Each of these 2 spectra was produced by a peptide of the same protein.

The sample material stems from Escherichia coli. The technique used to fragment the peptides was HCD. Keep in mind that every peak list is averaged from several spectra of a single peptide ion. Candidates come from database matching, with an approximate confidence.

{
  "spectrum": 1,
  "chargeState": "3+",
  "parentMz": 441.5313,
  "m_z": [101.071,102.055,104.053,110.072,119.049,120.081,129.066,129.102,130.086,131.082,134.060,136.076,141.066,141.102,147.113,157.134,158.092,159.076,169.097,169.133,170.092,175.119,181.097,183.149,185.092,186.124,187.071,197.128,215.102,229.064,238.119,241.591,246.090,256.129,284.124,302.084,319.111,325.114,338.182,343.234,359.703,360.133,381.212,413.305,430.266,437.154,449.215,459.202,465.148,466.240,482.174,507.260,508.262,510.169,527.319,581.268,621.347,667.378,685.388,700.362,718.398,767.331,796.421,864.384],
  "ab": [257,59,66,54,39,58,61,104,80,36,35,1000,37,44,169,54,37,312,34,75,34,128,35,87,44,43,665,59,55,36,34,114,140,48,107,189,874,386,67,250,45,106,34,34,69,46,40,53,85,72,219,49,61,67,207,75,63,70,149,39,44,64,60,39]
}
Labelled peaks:
175.12,y1 +R
338.18,y2 +Y
466.24,y3 +Q
581.27,y4 +D
767.33,y6 +GE
864.38,y7 +P
246.09,b2 +NM
360.13,b3 +N
459.20,b4 +V
158.09,y1-NH3
449.22,y3-NH3
229.06,b2-NH3
284.12,internal-PGE
101.07,imm(Q)
102.06,imm(E)
104.05,imm(M)
136.08,imm(Y)
Top hit: NMNVPGEDQYR
Certainty: very high, 99%

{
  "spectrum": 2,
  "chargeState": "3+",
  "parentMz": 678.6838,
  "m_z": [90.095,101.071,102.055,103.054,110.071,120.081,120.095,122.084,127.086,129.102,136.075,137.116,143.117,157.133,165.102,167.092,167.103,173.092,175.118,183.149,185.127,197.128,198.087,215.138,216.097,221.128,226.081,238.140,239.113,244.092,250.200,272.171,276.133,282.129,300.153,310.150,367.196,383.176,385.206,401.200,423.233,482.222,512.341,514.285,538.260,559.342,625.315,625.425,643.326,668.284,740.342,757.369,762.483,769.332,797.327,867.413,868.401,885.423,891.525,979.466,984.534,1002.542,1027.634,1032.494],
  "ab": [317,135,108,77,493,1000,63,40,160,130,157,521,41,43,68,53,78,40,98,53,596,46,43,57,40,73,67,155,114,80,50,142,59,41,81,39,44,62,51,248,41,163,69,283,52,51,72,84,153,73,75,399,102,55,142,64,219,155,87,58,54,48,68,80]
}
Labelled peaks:
185.13,y1 +R(+10.01)
300.15,y2 +D
401.20,y3 +T
514.29,y4 +I
643.33,y5 +E
757.37,y6 +N
885.42,y7 +Q
1032.49,y8 +F
250.20,b2 +IK(+8.01)
559.34,b5 +HTA
1002.54,b10
625.32,y5-H2O
740.34,y6-NH3
867.41,y7-H2O
868.40,y7-NH3
984.53,b10-H2O
173.09,internal-TA
197.13,internal-IT-H2O
198.09,internal-GGT-H2O
215.14,internal-IT
216.10,internal-GGT
226.08,internal-NE-H2O
239.11,internal-HT
244.09,internal-NE
276.13,internal-FQ
310.15,internal-HTA
423.23,internal-HTAI
101.07,imm(Q)
102.06,imm(E)
110.07,imm(H)
120.08,imm(F)
Top hit: IK(+8.01)HTAIDGGTFQNEITDR(+10.01)
Certainty: very high, 98%

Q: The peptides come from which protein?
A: Alkyl hydroperoxide reductase subunit F (ahpF, P35340).

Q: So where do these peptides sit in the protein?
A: IKHTAIDGGTFQNEITDR (149-166), NMNVPGEDQYR (328-338).

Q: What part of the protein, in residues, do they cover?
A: 6% coverage, from 29 of 521 residues.